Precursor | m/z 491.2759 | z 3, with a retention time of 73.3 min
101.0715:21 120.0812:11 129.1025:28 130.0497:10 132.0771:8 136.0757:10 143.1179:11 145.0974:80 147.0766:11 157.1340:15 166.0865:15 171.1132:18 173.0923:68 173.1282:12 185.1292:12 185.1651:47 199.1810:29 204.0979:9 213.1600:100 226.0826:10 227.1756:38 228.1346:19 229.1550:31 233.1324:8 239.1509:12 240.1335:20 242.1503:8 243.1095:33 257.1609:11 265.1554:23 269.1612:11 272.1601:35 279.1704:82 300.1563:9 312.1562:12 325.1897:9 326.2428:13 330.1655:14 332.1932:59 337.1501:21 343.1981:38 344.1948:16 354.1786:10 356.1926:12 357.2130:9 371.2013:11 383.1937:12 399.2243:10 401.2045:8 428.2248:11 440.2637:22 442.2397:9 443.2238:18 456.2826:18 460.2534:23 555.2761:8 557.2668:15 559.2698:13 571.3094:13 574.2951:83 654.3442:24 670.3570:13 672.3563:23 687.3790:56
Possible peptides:
1. TAVAIDTILNQKGQ | 0.99
Formula: C63H110N18O22 | Explained intensity: 64% | Protein's organism: Marchantia polymorpha | Precursor neutral mass: 1470.806 Da | Cleavage: one end was not made by the enzyme
Fragment assignments: immonium Q = 101.0715, y1-NH3 = 130.0497, internal-AV-CO = 143.1179, a2 = 145.0974, y1 = 147.0766, internal-AI-CO = 157.1340, internal-AV = 171.1132, b2 = 173.0923, internal-AI = 185.1292, internal-IL-CO = 199.1810, y2 = 204.0979, internal-IL = 227.1756, internal-LN = 228.1346, internal-AVA = 242.1503, internal-NQ = 243.1095, internal-QK = 257.1609, b3 = 272.1601, internal-AID = 300.1563, internal-IDT-H2O = 312.1562, b4-H2O = 325.1897, internal-IDT = 330.1655, y3 = 332.1932, b4 = 343.1981, y6++ = 344.1948, internal-LNQ = 356.1926, internal-NQK = 371.2013, internal-VAID = 399.2243, internal-AIDT = 401.2045, internal-NQKG = 428.2248, y4-H2O = 442.2397, y4-NH3 = 443.2238, b5 = 456.2826, y4 = 460.2534, y5-NH3 = 557.2668, b6 = 571.3094, y5 = 574.2951, b7-H2O = 654.3442, y6-NH3 = 670.3570, b7 = 672.3563, y6 = 687.3790

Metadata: Biological source: Marchantia polymorpha. Proteins were proteolysed with trypsin. The mass spectrometer used was Q Exactive, with HCD as the fragmentation method.